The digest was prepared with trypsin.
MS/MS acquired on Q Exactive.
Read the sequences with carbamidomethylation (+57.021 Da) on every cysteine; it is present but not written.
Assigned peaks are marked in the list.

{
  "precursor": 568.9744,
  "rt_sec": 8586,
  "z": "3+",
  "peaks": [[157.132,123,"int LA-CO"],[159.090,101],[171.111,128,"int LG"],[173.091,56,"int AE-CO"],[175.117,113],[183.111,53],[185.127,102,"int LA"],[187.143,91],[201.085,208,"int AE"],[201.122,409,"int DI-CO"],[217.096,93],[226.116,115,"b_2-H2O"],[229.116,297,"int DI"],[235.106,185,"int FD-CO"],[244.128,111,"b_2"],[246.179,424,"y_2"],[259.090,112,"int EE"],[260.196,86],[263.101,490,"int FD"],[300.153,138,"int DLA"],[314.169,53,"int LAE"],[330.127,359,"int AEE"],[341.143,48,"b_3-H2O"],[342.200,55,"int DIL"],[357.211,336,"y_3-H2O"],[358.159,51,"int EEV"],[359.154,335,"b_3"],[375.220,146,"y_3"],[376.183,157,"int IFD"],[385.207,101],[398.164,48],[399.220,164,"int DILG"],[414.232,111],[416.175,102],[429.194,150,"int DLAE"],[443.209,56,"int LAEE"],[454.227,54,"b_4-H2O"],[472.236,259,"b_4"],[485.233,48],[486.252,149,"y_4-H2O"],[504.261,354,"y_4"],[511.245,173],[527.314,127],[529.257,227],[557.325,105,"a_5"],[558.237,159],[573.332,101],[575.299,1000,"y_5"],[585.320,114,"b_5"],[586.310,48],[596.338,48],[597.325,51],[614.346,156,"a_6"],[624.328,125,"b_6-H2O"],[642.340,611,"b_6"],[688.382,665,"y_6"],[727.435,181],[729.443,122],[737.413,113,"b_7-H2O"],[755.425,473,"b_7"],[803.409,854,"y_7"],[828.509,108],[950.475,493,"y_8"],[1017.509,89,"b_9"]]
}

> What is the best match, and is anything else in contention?
DKDILGIFDLAEEVK
Posterior probability: 99%

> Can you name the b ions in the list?
b2, b3, b4, b5, b6, b7 and b9.